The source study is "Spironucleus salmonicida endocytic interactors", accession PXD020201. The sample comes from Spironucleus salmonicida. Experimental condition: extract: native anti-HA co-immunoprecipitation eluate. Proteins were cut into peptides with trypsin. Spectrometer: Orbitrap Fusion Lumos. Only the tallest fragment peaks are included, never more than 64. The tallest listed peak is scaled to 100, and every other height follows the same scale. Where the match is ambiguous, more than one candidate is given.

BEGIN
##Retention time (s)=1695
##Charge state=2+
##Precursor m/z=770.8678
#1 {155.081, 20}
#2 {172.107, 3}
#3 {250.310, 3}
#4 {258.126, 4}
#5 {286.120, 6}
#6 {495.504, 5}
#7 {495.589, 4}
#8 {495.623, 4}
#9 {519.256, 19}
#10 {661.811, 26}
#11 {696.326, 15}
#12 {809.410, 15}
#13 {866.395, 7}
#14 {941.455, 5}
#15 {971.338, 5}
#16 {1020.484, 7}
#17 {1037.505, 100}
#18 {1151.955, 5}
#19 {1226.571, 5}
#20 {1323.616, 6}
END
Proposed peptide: FAPGMPMLYNNGTK - strong
Modified residues: none
Molecular formula: C69H105N17O19S2
Monoisotopic mass: 1539.7214 Da
Precursor error: -0.2 ppm
Explained intensity: 79%
Cleavages seen: 4 of 13
Organism: Spironucleus salmonicida
Measured neutral mass: 1539.721 Da
Order not fixed by the main ion series: F1-A2, P3-M5, P6-M7, Y9-K14
Interpreted peaks: 696.326 y6+; 809.410 y7+; 1037.505 y9+; 519.256 y9++; 661.811 y12++; 1020.484 y9-NH3+; 155.081 int PG; 286.120 int PGM